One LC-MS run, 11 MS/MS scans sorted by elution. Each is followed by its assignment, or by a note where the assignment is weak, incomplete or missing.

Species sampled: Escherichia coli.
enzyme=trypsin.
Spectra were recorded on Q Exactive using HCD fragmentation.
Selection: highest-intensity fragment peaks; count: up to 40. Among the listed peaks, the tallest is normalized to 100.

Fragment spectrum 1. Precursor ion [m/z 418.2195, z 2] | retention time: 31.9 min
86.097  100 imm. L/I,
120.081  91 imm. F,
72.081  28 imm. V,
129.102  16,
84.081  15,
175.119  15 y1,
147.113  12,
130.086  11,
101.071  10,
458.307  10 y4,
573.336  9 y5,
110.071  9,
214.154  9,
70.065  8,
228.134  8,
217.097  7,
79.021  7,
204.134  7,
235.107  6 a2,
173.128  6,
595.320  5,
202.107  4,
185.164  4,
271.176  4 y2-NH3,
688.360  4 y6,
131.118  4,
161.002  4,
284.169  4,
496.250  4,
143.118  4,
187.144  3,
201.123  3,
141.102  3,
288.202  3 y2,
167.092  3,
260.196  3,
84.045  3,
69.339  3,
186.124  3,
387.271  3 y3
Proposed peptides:
- FN(+0.98)DAVIR (prob. 0.95)
Modified residues: deamidation on N2
Calculated monoisotopic mass: 834.4236 Da
Error: +1.1 ppm

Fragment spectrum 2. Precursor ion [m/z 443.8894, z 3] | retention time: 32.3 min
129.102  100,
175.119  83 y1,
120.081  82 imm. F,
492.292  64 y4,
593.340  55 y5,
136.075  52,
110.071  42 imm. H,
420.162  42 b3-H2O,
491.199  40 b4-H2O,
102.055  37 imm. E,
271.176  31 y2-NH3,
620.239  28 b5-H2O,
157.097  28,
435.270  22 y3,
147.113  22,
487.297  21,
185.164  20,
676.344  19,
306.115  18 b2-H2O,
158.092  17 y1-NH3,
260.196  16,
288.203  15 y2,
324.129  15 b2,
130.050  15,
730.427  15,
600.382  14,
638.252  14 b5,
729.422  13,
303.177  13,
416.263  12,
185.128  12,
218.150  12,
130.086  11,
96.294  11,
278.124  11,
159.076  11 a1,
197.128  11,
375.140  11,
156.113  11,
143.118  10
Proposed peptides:
- (+57.02)-EHNAEVTGFIR (prob. 0.60)
- EH(+57.02)NAEVTGFIR (prob. 0.15)
The peaks do not settle the modification site.

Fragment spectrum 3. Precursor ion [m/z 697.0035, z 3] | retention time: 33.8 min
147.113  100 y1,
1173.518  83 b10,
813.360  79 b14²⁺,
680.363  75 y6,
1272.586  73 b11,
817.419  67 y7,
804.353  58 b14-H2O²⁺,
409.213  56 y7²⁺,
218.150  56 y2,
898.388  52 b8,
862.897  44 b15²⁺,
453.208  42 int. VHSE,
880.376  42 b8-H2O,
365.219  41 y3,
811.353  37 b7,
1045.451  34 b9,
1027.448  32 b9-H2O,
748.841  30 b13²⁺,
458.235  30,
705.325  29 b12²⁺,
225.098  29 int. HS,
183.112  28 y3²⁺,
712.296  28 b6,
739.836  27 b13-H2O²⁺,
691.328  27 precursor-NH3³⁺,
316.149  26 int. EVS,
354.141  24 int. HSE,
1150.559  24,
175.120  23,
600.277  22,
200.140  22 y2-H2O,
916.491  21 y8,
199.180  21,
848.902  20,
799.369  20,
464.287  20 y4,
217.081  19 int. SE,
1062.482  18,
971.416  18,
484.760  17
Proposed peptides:
- TTGEH(+57.02)EVSFQVHSEVFAK (prob. 0.45)
- (+57.02)-TTGEHEVSFQVHSEVFAK (prob. 0.15)
- TTGE(+57.02)HEVSFQVHSEVFAK (prob. 0.05)
- TTGEHE(+57.02)VSFQVHSEVFAK (prob. 0.05)
The peaks do not settle the modification site.

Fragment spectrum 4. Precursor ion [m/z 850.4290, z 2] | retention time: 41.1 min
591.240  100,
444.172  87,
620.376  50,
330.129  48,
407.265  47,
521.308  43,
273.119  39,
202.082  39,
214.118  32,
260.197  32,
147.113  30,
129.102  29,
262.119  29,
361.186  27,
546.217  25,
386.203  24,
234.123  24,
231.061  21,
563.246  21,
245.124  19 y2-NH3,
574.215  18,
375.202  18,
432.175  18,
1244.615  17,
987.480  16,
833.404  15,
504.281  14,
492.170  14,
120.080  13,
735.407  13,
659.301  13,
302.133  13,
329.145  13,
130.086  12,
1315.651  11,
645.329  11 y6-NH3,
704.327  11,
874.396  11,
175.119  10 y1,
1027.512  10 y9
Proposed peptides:
- GEVTGDIHVEITDASR as its M+1 isotope (prob. 0.35)
- SDSGVNVPAGGIEQELK (prob. 0.25)
More than one sequence is compatible with the scan.

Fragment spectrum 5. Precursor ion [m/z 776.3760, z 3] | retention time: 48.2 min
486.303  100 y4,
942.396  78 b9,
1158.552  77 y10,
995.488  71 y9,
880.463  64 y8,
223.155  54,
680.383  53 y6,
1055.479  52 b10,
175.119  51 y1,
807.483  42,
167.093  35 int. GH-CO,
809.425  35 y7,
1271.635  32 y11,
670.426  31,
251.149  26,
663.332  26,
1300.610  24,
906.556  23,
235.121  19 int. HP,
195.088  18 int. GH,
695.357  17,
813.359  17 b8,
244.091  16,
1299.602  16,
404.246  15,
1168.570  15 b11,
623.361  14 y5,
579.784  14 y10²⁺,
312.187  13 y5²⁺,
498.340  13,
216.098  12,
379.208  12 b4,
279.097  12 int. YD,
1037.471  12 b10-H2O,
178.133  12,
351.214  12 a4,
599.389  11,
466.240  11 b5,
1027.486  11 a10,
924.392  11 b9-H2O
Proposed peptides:
- AIGHSMSEEIIYDAEGHPLTR as its M+1 isotope (prob. 0.99)
Modified residues: none
Calculated monoisotopic mass: 2325.1059 Da

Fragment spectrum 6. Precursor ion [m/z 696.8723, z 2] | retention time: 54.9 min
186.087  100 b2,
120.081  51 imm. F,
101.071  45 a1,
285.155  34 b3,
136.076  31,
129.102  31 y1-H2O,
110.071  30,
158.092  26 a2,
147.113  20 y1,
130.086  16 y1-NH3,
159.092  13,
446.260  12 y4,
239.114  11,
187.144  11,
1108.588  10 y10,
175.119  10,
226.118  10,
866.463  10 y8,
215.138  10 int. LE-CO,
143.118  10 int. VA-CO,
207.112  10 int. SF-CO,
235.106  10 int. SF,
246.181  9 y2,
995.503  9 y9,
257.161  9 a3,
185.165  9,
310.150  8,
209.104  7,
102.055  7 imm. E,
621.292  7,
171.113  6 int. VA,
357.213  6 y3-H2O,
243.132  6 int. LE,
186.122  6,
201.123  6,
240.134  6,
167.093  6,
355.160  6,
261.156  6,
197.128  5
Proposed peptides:
- (+57.02)-AGVLESSFVAEVK (prob. 0.70)

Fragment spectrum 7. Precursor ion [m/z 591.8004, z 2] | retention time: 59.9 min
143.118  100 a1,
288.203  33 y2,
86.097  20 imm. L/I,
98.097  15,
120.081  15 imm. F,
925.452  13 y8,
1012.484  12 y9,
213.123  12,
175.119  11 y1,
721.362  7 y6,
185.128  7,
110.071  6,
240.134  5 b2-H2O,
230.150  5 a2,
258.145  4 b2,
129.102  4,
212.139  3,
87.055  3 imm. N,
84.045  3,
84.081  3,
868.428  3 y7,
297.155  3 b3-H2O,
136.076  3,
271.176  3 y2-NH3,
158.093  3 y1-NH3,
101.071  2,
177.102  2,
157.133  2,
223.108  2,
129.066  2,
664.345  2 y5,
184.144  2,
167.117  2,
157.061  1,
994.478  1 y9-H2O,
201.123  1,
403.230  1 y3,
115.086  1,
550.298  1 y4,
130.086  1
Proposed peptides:
- (+57.02)-LSGFGNFDLR (prob. 0.85)
Modified residues: carbamidomethylation on the N-terminus
Calculated monoisotopic mass: 1181.5829 Da
Error: +2.8 ppm

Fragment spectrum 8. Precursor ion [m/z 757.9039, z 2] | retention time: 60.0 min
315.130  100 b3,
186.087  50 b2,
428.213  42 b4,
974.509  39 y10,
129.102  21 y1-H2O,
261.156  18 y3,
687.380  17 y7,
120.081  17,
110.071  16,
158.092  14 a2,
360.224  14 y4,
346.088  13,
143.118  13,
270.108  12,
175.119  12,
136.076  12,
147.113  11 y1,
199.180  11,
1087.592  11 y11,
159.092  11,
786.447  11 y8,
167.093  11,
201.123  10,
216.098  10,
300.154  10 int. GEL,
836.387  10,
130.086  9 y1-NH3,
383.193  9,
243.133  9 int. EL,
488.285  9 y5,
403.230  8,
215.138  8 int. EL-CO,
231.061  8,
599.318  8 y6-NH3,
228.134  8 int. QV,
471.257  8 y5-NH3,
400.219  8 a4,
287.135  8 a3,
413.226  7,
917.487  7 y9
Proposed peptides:
- (+57.02)-AGELIGMVAQQVGGK (prob. 0.75)

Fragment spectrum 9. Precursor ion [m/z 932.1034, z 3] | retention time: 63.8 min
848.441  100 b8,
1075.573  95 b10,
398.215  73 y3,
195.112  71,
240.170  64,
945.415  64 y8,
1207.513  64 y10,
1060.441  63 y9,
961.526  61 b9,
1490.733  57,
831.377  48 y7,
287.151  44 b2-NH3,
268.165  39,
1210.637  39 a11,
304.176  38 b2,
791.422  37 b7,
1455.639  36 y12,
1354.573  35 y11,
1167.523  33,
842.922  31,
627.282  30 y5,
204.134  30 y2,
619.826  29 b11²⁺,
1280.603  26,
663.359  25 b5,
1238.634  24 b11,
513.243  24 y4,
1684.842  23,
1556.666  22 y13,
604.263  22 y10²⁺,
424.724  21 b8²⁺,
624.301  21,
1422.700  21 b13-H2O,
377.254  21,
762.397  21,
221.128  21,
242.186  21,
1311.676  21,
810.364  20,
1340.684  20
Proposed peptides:
- FRPYVGAGINYTTFFDNGFNDH(+57.02)GK (prob. 0.70)

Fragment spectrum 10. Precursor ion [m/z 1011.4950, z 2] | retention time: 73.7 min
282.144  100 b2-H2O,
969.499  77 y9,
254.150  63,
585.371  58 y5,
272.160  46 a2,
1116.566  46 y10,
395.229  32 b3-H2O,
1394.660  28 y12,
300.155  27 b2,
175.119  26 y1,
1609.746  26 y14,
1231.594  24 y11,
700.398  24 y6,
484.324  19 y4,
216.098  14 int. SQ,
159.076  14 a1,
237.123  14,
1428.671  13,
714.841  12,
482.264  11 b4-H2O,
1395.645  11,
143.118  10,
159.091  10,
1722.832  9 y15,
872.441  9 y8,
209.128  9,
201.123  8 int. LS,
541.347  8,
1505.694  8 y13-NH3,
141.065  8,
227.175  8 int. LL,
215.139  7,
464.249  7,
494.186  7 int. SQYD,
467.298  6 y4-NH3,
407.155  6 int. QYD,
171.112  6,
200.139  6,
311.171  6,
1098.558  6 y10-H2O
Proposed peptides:
- (+57.02)-ELLSQYDFPGDDTPIVR (prob. 0.35)
- E(+57.02)LLSQYDFPGDDTPIVR (prob. 0.25)
The peaks do not settle the modification site.

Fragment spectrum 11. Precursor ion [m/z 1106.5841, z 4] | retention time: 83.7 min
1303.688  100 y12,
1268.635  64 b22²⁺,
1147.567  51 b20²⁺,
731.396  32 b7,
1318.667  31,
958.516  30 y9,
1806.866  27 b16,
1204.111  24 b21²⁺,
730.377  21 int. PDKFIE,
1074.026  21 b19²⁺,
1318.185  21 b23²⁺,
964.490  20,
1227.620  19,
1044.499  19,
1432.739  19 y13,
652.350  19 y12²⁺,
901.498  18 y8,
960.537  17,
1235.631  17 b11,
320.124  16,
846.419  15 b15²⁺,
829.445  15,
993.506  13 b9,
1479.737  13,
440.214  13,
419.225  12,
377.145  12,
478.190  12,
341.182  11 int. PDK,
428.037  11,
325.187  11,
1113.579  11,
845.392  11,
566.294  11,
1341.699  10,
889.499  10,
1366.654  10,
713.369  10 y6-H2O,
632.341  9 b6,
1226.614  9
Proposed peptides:
- KFAGIDVFDIEVDELDPDKFIEVVAALEPTFGGINLEDIK as its M+2 isotope (prob. 0.90)
Modified residues: none
Calculated monoisotopic mass: 4420.2618 Da